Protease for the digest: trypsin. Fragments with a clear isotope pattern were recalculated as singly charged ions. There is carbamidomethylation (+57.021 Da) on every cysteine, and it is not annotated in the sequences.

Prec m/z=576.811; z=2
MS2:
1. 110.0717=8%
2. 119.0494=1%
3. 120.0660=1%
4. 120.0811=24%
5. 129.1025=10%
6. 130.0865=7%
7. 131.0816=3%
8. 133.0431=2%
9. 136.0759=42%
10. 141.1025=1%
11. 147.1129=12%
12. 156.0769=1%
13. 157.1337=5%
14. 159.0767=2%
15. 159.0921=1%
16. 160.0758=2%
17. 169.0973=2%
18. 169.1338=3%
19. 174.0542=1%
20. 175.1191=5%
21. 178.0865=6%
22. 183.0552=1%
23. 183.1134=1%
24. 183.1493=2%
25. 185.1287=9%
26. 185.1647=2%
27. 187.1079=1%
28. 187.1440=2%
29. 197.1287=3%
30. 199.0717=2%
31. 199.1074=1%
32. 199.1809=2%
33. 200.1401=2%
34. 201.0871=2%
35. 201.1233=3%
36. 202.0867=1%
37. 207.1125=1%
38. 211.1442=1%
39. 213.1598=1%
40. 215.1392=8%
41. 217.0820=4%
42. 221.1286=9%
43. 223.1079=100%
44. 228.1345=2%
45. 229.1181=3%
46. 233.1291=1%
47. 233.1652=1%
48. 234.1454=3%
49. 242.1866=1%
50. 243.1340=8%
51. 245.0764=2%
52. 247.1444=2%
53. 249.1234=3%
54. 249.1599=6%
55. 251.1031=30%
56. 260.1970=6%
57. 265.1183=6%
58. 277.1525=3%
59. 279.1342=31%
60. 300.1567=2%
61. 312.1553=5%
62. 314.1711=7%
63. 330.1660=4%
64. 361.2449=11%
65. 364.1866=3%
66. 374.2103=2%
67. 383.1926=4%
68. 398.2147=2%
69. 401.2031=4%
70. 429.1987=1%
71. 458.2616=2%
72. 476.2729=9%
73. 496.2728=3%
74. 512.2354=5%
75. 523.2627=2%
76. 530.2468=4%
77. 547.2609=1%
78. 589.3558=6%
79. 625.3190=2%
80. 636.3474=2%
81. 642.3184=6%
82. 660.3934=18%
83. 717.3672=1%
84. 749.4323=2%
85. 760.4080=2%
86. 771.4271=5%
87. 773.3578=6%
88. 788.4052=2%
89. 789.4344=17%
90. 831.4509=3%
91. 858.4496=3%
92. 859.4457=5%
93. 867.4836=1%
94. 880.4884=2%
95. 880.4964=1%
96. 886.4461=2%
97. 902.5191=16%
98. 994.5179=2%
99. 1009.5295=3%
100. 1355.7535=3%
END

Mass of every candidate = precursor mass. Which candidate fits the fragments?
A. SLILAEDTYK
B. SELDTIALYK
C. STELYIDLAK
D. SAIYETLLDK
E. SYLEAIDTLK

It's E: SYLEAIDTLK. The counts of b and y ions that match are 2 for A, 3 for B, 1 for C, 3 for D and 10 for E.

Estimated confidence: secure
Peak identities: 129.1025 is y1-H2O; 130.0865 is y1-NH3; 136.0759 is immonium Y; 147.1129 is y1; 157.1337 is internal AI-CO; 185.1287 is internal AI; 187.1440 is internal TL-CO; 197.1287 is internal TL-H2O; 199.0717 is internal DT-H2O; 201.0871 is internal EA; 201.1233 is internal ID-CO; 215.1392 is internal TL; 217.0820 is internal DT; 223.1079 is a2; 229.1181 is internal ID; 242.1866 is y2-H2O; 243.1340 is internal LE; 249.1599 is internal YL-CO; 251.1031 is b2; 260.1970 is y2; 277.1525 is internal YL; 300.1567 is internal AID; 312.1553 is internal IDT-H2O; 314.1711 is internal LEA; 330.1660 is internal IDT; 361.2449 is y3; 364.1866 is b3; 401.2031 is internal AIDT; 429.1987 is internal EAID; 458.2616 is y4-H2O; 476.2729 is y4; 589.3558 is y5; 660.3934 is y6; 771.4271 is y7-H2O; 789.4344 is y7; 902.5191 is y8